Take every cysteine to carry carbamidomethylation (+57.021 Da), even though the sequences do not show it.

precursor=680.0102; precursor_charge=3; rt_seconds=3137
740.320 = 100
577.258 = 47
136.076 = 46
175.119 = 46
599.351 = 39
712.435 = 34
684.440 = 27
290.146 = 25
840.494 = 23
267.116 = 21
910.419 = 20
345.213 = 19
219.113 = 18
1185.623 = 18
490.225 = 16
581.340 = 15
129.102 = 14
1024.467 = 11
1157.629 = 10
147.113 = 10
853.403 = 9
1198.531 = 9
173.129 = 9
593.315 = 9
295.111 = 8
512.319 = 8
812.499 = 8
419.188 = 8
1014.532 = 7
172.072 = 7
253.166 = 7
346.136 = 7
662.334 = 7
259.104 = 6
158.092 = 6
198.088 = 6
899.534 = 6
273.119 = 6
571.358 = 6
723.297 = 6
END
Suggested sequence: IRELSIQSSNGIYSAEDR
Reliability: 99%
Lower-ranked matches: n/a
Modifications: none | Elemental formula: C85H140N26O32 | Calculated mass: 2037.0127 Da | Precursor error: -1.9 ppm | Explained intensity: 82% | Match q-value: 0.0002 | Precursor neutral mass: 2037.009 Da | Stretches of unproven order: I1-L4
Peaks accounted for:
Imm-Y	136.076
y1-NH3	158.092
NG internal	172.072
y1	175.119
b2-NH3	253.166
SNG internal	259.104
y2-NH3	273.119
y2	290.146
SSNG internal	346.136
y3	419.188
y4	490.225
b4	512.319
a5	571.358
y5	577.258
b5-H2O	581.340
b11²⁺	593.315
b5	599.351
a6	684.440
b6	712.435
y6-NH3	723.297
y6	740.320
a7	812.499
b7	840.494
y7	853.403
y8	910.419
y9	1024.467
a11	1157.629
b11	1185.623
y11	1198.531

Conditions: Taxon: Treponema denticola ATCC 35405. Sample conditions: strain: ATCC 35405. Cleaved with trypsin. Run on Q Exactive.